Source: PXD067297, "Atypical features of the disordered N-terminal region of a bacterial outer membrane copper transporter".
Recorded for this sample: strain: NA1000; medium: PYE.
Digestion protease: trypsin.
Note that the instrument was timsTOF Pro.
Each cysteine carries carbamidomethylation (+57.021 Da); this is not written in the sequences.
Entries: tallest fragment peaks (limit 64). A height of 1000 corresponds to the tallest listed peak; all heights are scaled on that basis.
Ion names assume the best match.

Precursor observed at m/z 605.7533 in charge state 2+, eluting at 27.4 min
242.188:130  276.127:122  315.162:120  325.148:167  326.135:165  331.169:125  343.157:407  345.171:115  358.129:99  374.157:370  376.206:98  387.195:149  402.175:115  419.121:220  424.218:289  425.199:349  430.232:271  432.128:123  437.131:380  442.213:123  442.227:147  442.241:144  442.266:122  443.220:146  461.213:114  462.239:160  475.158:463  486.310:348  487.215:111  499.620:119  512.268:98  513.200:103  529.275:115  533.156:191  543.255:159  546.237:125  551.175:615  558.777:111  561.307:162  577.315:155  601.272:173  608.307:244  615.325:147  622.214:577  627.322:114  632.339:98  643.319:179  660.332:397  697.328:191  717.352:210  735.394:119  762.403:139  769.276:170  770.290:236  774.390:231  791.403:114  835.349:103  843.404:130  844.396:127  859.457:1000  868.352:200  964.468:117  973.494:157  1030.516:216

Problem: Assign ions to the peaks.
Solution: y3+ +CEE = 437.131, y5+ +GG = 551.175, y6+ +A = 622.214, y7+ +F = 769.276, y8+ +V = 868.352, b3+ +QDV = 343.157, b4+ +V = 442.227, b6+ +FA = 660.332, b7+ +G = 717.352, b8+ +G = 774.390, y3-H2O+ = 419.121, y5-H2O+ = 533.156, b3-H2O+ = 325.148, b3-NH3+ = 326.135, b4-H2O+ = 424.218, b4-NH3+ = 425.199, b6-NH3+ = 643.319, a3+ = 315.162, a6+ = 632.339

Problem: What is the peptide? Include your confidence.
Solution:
1. QDVVFAGGCEE: confident

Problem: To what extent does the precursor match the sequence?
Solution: Using the theoretical m/z of 605.7559, one obtains an error of -4.3 ppm.

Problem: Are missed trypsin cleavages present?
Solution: No missed cleavages.

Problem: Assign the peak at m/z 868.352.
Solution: m/z 868.352 is assigned as y8+, that is, the last 8 residues (VFAGGCEE), charge 1+.